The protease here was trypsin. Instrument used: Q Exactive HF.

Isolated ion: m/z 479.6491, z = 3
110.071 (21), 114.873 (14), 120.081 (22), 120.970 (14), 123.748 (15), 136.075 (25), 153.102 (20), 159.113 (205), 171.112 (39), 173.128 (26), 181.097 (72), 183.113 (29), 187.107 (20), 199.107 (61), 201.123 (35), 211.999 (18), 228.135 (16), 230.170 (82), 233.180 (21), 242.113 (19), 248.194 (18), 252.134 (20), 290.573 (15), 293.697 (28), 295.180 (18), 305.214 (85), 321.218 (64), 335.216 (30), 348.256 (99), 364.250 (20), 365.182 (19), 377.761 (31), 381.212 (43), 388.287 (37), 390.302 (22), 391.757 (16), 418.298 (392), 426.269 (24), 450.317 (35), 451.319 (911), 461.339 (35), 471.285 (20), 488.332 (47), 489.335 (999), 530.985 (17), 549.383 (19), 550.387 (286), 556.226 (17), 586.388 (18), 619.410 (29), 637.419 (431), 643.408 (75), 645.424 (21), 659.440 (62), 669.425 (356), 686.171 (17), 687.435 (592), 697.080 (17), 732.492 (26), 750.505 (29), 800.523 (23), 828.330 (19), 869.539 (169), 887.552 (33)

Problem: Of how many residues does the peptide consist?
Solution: Number of residues: 8.

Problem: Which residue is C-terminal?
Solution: K = lysine.

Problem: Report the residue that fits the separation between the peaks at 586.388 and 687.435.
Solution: The step is 101.047; threonine (T) has residue mass 101.048 and matches it.

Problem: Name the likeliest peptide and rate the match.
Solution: (+304.21)-LAPTLSVK(+304.21)
Chance of being right: 99%

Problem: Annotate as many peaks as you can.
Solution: b2 = 489.335; y1 = 451.319; b4 = 687.435; y3 = 637.419; b1 = 418.298; b4-H2O = 669.425; y2 = 550.387; int SV-CO = 159.113; b6-H2O = 869.539; tag ion = 305.214; int PT-H2O = 181.097; a4 = 659.440; int PT = 199.107; int PT-CO = 171.112; a2 = 461.339; int LS = 201.123; b6 = 887.552; y3-H2O = 619.410; int LS-H2O = 183.113; y4 = 750.505; int LS-CO = 173.128; y4-H2O = 732.492; b5 = 800.523; a1 = 390.302; int SV = 187.107; b3 = 586.388

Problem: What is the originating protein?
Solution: Transaldolase (Taldo1, Q9EQS0), residues 270 to 277.